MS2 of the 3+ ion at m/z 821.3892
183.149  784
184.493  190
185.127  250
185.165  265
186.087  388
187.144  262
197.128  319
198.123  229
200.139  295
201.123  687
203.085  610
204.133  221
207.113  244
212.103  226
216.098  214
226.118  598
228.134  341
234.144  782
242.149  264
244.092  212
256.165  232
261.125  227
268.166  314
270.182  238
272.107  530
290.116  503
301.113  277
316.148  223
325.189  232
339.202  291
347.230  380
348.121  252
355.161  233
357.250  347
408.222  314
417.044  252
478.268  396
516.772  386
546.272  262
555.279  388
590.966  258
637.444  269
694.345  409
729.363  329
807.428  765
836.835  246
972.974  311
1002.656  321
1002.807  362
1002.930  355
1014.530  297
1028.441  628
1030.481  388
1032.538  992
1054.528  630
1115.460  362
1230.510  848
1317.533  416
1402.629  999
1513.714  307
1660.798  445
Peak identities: none
Candidates: none found
Observed mass: 2461.146 Da

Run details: Sample organism: Chlorobaculum tepidum TLS. The sample: material: whole cell lysate; time: 20 hours post incubation. Proteolysis: trypsin. Frag. method: HCD.